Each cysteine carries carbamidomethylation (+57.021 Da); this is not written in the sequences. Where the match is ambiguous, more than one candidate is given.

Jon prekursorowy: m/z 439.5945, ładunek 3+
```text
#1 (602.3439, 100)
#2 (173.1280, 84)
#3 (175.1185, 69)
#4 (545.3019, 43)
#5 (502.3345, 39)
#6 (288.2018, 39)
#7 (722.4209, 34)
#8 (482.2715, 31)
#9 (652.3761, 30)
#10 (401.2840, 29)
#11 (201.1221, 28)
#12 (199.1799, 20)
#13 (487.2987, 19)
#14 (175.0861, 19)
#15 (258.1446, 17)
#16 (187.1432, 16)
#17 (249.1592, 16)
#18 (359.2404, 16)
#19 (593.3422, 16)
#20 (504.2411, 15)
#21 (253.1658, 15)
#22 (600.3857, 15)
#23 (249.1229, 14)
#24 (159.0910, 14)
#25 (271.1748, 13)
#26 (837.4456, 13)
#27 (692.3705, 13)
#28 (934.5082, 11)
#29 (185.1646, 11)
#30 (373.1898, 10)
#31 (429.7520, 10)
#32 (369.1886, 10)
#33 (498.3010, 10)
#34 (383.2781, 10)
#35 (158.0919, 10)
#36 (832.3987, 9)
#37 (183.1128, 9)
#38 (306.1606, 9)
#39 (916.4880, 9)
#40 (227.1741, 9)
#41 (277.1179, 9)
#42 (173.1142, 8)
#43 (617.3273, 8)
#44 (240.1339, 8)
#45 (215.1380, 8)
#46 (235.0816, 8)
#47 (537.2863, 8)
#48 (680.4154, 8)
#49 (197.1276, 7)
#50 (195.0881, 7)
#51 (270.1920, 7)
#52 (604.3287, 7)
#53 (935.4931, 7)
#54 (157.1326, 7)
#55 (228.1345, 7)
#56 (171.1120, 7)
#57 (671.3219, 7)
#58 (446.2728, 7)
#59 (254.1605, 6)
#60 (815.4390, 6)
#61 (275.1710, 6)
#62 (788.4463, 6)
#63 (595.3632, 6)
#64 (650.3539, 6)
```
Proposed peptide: ILRPN[Deamidated]GYTIIR, confident, 99%
PTMs: deamidation on N5 | Elemental formula: C60H101N17O16 | Monoisotopic mass: 1315.7612 Da | Precursor error: +0.3 ppm | Intensity explained: 52% | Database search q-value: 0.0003 | Precursor neutral mass: 1315.762 Da
Explained peaks:
| m/z | ion |
|---|---|
| 158.0919 | y1-NH3 |
| 175.1185 | y1 |
| 187.1432 | int TI-CO |
| 197.1276 | int TI-H2O |
| 199.1799 | a2 |
| 215.1380 | int TI |
| 227.1741 | b2 |
| 254.1605 | int RP |
| 270.1920 | y2-H2O |
| 271.1748 | y2-NH3 |
| 288.2018 | y2 |
| 369.1886 | int RPN[Deamidated] |
| 383.2781 | b3 |
| 401.2840 | y3 |
| 482.2715 | int LRPN[Deamidated] |
| 502.3345 | y4 |
| 537.2863 | y9-NH3++ |
| 593.3422 | y10-H2O++ |
| 595.3632 | b5 |
| 602.3439 | y10++ |
| 652.3761 | b6 |
| 722.4209 | y6 |
| 815.4390 | b7 |
| 837.4456 | y7 |
| 916.4880 | b8 |
| 934.5082 | y8 |

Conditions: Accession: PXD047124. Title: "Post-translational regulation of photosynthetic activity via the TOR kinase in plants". Species: Nicotiana benthamiana. Sample conditions: material: leaf; treatment: biotin labelling; time: 2 h; extract: streptavidin enrichment of biotinylated proteins. The protease used was trypsin. For these measurements the instrument was Q Exactive and fragmentation was done by HCD.